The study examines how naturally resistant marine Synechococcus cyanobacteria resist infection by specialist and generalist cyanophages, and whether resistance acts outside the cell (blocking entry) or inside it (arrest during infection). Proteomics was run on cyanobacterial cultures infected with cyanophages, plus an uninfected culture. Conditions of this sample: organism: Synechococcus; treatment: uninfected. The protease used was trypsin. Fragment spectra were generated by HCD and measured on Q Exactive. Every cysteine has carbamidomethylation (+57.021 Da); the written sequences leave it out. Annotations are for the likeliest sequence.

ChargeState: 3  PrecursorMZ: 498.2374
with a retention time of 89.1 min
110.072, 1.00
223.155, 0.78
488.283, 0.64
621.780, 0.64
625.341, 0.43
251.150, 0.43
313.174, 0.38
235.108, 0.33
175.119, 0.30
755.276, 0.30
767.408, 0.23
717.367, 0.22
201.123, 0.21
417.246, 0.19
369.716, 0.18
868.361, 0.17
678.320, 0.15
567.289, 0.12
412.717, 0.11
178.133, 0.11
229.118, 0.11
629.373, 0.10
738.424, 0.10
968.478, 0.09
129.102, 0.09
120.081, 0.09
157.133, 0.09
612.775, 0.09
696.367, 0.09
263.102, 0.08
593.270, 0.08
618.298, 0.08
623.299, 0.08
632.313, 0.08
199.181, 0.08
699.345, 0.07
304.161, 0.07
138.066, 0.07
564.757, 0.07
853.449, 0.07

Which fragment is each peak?
* 110.072 = H immonium
* 175.119 = y1
* 201.123 = int. DL-28
* 223.155 = a2
* 229.118 = int. DL
* 251.150 = b2
* 304.161 = y2
* 313.174 = y5^2
* 369.716 = y6^2
* 417.246 = y3
* 488.283 = y4
* 564.757 = y9^2
* 593.270 = y10^2
* 612.775 = y11-18^2
* 621.780 = y11^2
* 625.341 = y5
* 678.320 = y12^2
* 738.424 = y6
* 755.276 = b7
* 853.449 = y7
* 868.361 = b8
* 968.478 = y8

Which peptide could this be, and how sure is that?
{"HIGGCDDLHALER": "99%"}

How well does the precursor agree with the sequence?
Since the calculated m/z is 498.2369, the error works out to +1.0 ppm.

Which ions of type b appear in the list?
b2, b7 and b8.

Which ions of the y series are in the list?
y1, y2, y3, y4, y5, y6, y7, y8, y9, y10, y11 and y12.